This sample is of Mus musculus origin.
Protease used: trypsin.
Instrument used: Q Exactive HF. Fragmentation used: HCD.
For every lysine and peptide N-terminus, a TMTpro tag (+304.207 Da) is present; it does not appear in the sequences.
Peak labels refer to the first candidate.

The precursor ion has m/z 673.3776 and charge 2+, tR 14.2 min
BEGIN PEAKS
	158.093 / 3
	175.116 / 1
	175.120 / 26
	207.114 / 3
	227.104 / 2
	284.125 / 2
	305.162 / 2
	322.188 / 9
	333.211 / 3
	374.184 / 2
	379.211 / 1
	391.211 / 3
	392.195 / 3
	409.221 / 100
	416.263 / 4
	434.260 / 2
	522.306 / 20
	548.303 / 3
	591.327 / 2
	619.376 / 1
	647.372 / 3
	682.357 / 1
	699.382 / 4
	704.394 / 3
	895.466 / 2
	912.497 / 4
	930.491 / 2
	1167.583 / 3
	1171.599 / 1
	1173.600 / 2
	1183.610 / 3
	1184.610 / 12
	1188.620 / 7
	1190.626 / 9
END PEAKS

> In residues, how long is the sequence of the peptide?
It has 9 residues.

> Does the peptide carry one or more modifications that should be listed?
No modification to report.

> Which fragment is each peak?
{"175.120": "y1 +R", "416.263": "y3 +LQ", "699.382": "y6 +GPE", "912.497": "y8 +NV", "434.260": "b1 +E", "548.303": "b2 +N", "647.372": "b3 +V", "704.394": "b4 +G", "930.491": "b6 +PE", "158.093": "y1-NH3", "682.357": "y6-NH3", "895.466": "y8-NH3", "619.376": "a3", "284.125": "int. GPE"}

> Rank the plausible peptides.
ENVGPELQR (prob. 0.99)